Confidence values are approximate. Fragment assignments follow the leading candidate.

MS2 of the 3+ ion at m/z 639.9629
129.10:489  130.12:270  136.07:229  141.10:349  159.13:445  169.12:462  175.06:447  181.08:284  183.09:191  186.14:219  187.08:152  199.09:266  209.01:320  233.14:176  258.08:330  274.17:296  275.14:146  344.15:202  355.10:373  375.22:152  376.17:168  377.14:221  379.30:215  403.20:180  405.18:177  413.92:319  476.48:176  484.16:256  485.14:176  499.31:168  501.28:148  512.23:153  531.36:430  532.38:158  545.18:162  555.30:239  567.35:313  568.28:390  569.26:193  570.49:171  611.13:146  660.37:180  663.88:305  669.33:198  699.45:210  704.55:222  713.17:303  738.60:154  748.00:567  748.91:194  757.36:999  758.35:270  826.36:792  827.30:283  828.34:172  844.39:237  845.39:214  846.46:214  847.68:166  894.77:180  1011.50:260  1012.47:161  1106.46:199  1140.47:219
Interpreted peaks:
175.06,y1
274.17,y2
403.20,y3
531.36,y4
660.37,y5
757.36,y6
379.30,y6 2+
555.30,y9 2+
713.17,y11 2+
846.46,y14 2+
894.77,y15 2+
826.36,y7-H3PO4
1011.50,y9-H3PO4
1140.47,y10-H3PO4
663.88,y11-H3PO4 2+
699.45,y12-H3PO4 2+
209.01,b2-H2O
199.09,a2
405.18,b4-H2O or b7 2+
413.92,y10 3+ or y7-H3PO4 2+
748.00,y13-H3PO4 2+ or y12 2+
159.13,immonium W
827.30,y7-H3PO4 iso1
1012.47,y9-H3PO4 iso1
Match: EPVPAWEGKS[Phospho]PEQEVR
Assignment confidence: firm
Also possible: n/a
Modifications: phosphorylation on S10 | Calculated monoisotopic mass: 1916.8670 Da | From protein: Microtubule-associated protein 1A (Map1a, P34926) | Position in protein: 1634-1649 | Residues the ladder does not order: V3-A5, W6-E7, G8-S10

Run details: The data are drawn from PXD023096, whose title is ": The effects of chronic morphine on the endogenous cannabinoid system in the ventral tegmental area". The sample analysed here came from Rattus norvegicus. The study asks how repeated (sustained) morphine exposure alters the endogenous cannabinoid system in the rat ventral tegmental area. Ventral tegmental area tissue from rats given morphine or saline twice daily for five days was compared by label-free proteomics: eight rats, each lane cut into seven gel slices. Conditions of this sample: strain: Sprague Dawley; material: ventral tegmental area tissue; extract: RIPA lysate, SDS-PAGE in-gel trypsin digest. Spectrometer: Orbitrap Fusion Lumos. Fragments were measured at unit resolution, so match them within 0.5 m/z.